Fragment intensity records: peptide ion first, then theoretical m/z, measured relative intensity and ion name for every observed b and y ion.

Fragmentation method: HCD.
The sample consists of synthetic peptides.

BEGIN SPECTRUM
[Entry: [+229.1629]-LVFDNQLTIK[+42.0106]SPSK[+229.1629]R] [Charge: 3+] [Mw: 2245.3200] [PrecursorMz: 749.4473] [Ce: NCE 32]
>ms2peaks
175.119: 39.0 [y1] / 266.692: 3.0 [y2++]
343.254: 100.0 [b1] / 358.734: 22.0 [y4++]
402.250: 19.0 [y5++] / 442.323: 87.0 [b2]
487.303: 20.0 [y6++] / 543.845: 19.0 [y7++]
589.391: 36.0 [b3] / 594.369: 31.0 [y8++]
650.911: 15.0 [y9++] / 704.418: 97.0 [b4]
714.940: 11.0 [y10++] / 716.462: 45.0 [y4]
722.424: 2.0 [b10++] / 771.962: 99.0 [y11++]
803.494: 52.0 [y5] / 818.461: 29.0 [b5]
829.475: 18.0 [y12++] / 903.010: 49.0 [y13++]
946.520: 41.0 [b6] / 952.544: 51.0 [y14++]
973.599: 40.0 [y6] / 1036.611: 21.0 [b14++]
1059.604: 19.0 [b7] / 1086.683: 23.0 [y7]
1160.651: 14.0 [b8] / 1187.731: 33.0 [y8]
1273.735: 4.0 [b9] / 1300.815: 7.0 [y9]
1443.841: 3.0 [b10]
END SPECTRUM

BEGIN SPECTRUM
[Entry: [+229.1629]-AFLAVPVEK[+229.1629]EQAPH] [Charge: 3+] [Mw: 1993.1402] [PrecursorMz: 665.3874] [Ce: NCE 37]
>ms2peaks
156.077: 89.0 [y1] / 253.130: 80.0 [y2]
301.207: 20.0 [b1] / 324.167: 7.0 [y3]
448.276: 27.0 [b2] / 452.225: 1.0 [y4]
469.766: 2.0 [y6++] / 534.288: 2.0 [y7++]
561.360: 43.0 [b3] / 581.268: 1.0 [y5]
632.397: 100.0 [b4] / 707.447: 7.0 [b9++]
731.465: 60.0 [b5] / 771.968: 17.0 [b10++]
835.998: 34.0 [b11++] / 871.516: 22.0 [b12++]
927.586: 2.0 [b7] / 938.526: 2.0 [y6]
1056.629: 1.0 [b8] / 1067.568: 2.0 [y7]
1166.637: 2.0 [y8] / 1263.689: 7.0 [y9]
END SPECTRUM

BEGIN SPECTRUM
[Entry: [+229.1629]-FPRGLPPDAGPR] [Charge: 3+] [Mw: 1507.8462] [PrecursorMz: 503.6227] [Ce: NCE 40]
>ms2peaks
175.119: 16.0 [y1] / 272.172: 4.0 [y2]
306.659: 7.0 [y6++] / 315.700: 15.0 [b3++]
329.193: 4.0 [y3] / 344.211: 9.0 [b4++]
355.185: 13.0 [y7++] / 377.239: 30.0 [b1]
400.230: 100.0 [y4] / 400.753: 11.0 [b5++]
449.279: 11.0 [b6++] / 497.805: 4.0 [b7++]
515.257: 9.0 [y5] / 555.319: 62.0 [b8++]
566.815: 6.0 [y11++] / 590.837: 7.0 [b9++]
612.310: 31.0 [y6] / 619.348: 14.0 [b10++]
630.393: 2.0 [b3] / 667.875: 1.0 [b11++]
687.414: 2.0 [b4] / 709.363: 29.0 [y7]
800.498: 3.0 [b5] / 822.447: 2.0 [y8]
879.468: 11.0 [y9] / 1109.630: 2.0 [b8]
END SPECTRUM

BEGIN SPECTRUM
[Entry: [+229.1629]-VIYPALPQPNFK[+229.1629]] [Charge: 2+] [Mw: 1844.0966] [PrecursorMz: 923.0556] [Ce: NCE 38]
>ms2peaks
329.239: 100.0 [b1] / 376.276: 21.0 [y1]
442.323: 90.0 [b2] / 480.279: 1.0 [y6++]
523.344: 14.0 [y2] / 605.386: 52.0 [b3]
637.387: 3.0 [y3] / 702.439: 4.0 [b4]
734.440: 76.0 [y4] / 773.476: 22.0 [b5]
862.498: 2.0 [y5] / 886.560: 14.0 [b6]
959.551: 38.0 [y6] / 1072.635: 5.0 [y7]
1111.671: 3.0 [b8] / 1143.672: 2.0 [y8]
1240.725: 12.0 [y9] / 1403.788: 2.0 [y10]
END SPECTRUM

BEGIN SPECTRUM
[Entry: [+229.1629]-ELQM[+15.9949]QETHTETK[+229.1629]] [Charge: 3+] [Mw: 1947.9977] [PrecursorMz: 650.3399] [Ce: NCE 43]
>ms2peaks
359.213: 46.0 [b1] / 376.276: 45.0 [y1]
422.740: 14.0 [y5++] / 472.297: 52.0 [b2]
477.323: 57.0 [y2] / 600.355: 85.0 [b3]
606.366: 61.0 [y3] / 707.414: 100.0 [y4]
747.391: 10.0 [b4] / 844.473: 19.0 [y5]
875.449: 4.0 [b5] / 945.520: 8.0 [y6]
1004.492: 5.0 [b6] / 1105.540: 5.0 [b7]
END SPECTRUM

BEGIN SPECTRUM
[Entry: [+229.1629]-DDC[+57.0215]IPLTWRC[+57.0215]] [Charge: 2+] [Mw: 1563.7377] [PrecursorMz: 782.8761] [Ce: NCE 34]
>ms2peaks
179.048: 17.0 [y1] / 335.150: 14.0 [y2]
345.197: 55.0 [b1] / 460.224: 100.0 [b2]
521.229: 12.0 [y3] / 620.255: 83.0 [b3]
622.277: 11.0 [y4] / 693.856: 36.0 [b9++]
733.339: 92.0 [b4] / 735.361: 4.0 [y5]
830.392: 9.0 [b5] / 832.413: 58.0 [y6]
943.476: 19.0 [b6] / 945.497: 13.0 [y7]
1044.523: 13.0 [b7] / 1105.528: 35.0 [y8]
1220.555: 23.0 [y9] / 1230.603: 3.0 [b8]
END SPECTRUM

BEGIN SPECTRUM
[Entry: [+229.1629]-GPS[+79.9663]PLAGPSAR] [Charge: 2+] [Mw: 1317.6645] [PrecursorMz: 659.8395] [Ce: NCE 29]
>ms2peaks
175.119: 20.0 [y1] / 246.156: 3.0 [y2]
287.192: 25.0 [b1] / 384.244: 2.0 [b2]
430.241: 7.0 [y4] / 487.262: 20.0 [y5]
551.243: 14.0 [b3] / 558.299: 13.0 [y6]
761.380: 6.0 [b5] / 768.436: 100.0 [y8]
832.417: 8.0 [b6] / 889.438: 4.0 [b7]
1032.487: 2.0 [y10] / 1144.560: 2.0 [b10]
END SPECTRUM

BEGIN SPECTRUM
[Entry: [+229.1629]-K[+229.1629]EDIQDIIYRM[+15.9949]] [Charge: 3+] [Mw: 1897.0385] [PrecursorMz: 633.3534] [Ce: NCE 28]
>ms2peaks
166.053: 8.3 [y1] / 358.739: 8.3 [b2++]
416.252: 100.0 [b3++] / 472.794: 8.3 [b4++]
536.824: 16.7 [b5++] / 594.337: 75.0 [b6++]
650.879: 25.0 [b7++] / 707.421: 16.7 [b8++]
711.386: 8.3 [y5]
END SPECTRUM

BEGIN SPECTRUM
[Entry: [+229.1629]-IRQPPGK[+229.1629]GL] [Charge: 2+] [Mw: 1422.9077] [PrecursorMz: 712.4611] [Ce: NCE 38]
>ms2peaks
343.254: 17.0 [b1] / 499.355: 50.0 [b2]
541.338: 5.0 [y8++] / 546.381: 6.0 [y3]
603.403: 8.0 [y4] / 618.403: 33.0 [b7++]
627.414: 33.0 [b3] / 646.914: 17.0 [b8++]
700.456: 25.0 [y5] / 797.508: 100.0 [y6]
925.567: 9.0 [y7] / 1081.668: 7.0 [y8]
END SPECTRUM